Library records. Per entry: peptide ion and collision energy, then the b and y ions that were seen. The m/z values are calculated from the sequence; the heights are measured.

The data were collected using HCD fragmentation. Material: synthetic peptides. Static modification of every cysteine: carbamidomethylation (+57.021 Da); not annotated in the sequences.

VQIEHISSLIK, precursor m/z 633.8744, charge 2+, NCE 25
147.113 36 y1
228.134 100 b2
260.197 13 y2
341.218 22 b3
373.281 1 y3
399.248 5 y7++
447.738 2 b8++
460.313 5 y4
463.769 2 y8++
470.261 8 b4
504.280 3 b9++
520.311 43 y9++
547.345 18 y5
560.822 2 b10++
584.340 34 y10++
607.320 12 b5
660.429 16 y6
720.404 13 b6
797.488 33 y7
807.436 4 b7
894.468 4 b8
926.531 47 y8
1007.552 16 b9
1039.615 87 y9
1120.636 22 b10
1167.673 2 y10

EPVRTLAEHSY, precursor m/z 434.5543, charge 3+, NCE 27
182.081 21 y1
269.113 6 y2
303.630 5 y5++
406.172 31 y3
488.746 35 y8++
535.215 14 y4
538.280 10 y9++
586.807 3 y10++
606.252 100 y5
719.336 6 y6
820.384 3 y7

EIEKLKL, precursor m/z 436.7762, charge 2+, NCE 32
132.102 70 y1
243.134 34 b2
251.192 2 y4++
260.197 91 y2
315.713 8 y5++
371.229 100 b6++
372.177 4 b3
372.255 14 y6++
373.281 38 y3
501.376 43 y4
613.356 15 b5
630.419 98 y5
741.451 42 b6
743.503 8 y6

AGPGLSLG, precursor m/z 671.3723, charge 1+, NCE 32
189.123 9 y2
226.119 4 b3
276.155 4 y3
283.140 63 b4
389.239 4 y4
396.224 71 b5
446.261 2 y5
483.256 32 b6
543.314 100 y6
596.340 16 b7
600.335 11 y7

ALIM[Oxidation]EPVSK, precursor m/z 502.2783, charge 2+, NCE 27
147.113 4 y1
185.128 44 b2
234.145 11 y2
298.213 10 b3
353.676 3 y6++
410.218 100 y7++
430.266 21 y4
445.248 4 b4
466.760 19 y8++
559.309 20 y5
574.291 3 b5
706.344 78 y6
770.412 2 b7
819.428 77 y7
857.444 1 b8
932.512 2 y8

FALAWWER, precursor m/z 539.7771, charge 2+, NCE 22
175.119 6 y1
219.113 100 b2
304.162 8 y2
332.197 51 b3
338.664 5 y4++
403.234 29 b4
430.724 40 y6++
466.243 3 y7++
490.241 37 y3
589.313 9 b5
676.320 89 y4
747.357 90 y5
775.393 2 b6
860.441 92 y6
904.435 1 b7
931.478 17 y7

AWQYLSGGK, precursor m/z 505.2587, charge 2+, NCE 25
147.113 1 y1
204.134 2 y2
258.124 100 b2
261.156 9 y3
348.188 21 y4
376.701 7 y7++
386.182 16 b3
461.272 16 y5
469.740 19 y8++
549.246 3 b4
624.335 55 y6
752.394 90 y7
938.473 1 y8